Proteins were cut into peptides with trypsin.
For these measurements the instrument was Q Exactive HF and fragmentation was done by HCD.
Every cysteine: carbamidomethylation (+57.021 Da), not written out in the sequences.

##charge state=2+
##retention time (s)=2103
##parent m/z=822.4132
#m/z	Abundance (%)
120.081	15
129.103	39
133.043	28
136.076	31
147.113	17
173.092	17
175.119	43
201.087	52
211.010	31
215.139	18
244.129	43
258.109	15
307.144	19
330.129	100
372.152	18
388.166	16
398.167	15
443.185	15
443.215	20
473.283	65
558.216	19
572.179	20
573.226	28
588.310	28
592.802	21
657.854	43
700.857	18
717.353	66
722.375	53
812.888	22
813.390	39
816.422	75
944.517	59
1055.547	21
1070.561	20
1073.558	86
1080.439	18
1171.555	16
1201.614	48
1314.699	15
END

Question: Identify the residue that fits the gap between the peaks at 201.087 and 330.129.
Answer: The gap comes to 129.042. The residue that fits is glutamate (E), residue mass 129.043.

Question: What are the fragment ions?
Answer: y_1 = 175.12; y_4 = 473.28; y_5 = 588.31; y_6 = 717.35; y_7 = 816.42; y_8 = 944.52; y_9 = 1073.56; y_10 = 1201.61; y_11 = 1314.70; y_11²⁺ = 657.85; y_12²⁺ = 722.38; b_2 = 201.09; b_3 = 330.13; b_4 = 443.22; b_10 = 1171.56; y_9-H2O = 1055.55; y_10-NH3²⁺ = 592.80; a_2 = 173.09; internal QE = 258.11

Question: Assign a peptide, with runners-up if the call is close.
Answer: AEELQEKVEDAVQR - 0.90

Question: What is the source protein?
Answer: Tropomyosin-2-like (LOC116301538, A0A6P8IIC1, Actinia tenebrosa), residues 150 to 163.

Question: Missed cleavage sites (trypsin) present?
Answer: The count is 1, after K7.

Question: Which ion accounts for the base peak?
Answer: At m/z 330.129 the ion is b_3, which denotes the first 3 residues (AEE), charge 1+.